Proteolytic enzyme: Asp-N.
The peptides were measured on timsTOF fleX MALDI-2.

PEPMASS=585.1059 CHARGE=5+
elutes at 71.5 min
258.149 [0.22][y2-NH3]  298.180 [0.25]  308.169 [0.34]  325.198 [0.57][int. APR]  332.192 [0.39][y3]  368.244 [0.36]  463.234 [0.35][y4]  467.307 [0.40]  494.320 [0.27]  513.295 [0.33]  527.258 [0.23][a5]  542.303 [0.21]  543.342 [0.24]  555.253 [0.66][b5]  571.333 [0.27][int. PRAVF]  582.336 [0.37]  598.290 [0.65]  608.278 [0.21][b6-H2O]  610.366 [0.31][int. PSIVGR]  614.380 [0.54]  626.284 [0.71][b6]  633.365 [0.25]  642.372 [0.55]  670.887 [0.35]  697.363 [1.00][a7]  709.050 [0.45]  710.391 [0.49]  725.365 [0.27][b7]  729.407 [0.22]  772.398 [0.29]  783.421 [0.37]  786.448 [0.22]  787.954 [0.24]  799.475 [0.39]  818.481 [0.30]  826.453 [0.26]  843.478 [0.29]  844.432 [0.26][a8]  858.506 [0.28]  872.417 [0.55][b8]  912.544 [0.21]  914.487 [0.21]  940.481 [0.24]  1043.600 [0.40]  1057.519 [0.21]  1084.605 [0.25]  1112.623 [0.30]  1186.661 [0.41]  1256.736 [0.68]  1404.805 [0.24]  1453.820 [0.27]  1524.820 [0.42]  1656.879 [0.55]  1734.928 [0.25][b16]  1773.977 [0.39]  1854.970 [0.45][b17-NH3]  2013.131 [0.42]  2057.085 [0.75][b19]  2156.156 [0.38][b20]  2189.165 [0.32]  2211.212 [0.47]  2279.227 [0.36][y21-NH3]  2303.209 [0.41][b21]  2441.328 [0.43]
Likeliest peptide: DDAPRAVFPSIVGRPRHQGVM[Oxidation]VGMGQK
Confidence in the match: high
Not ruled out: none found
Modified residues: oxidation on M21 | Elemental formula: C125H205N41O36S2 | Calculated monoisotopic mass: 2920.4912 Da | Precursor mass error: +0.6 ppm | Explained intensity: 36% | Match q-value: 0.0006 | Precursor neutral mass: 2920.493 Da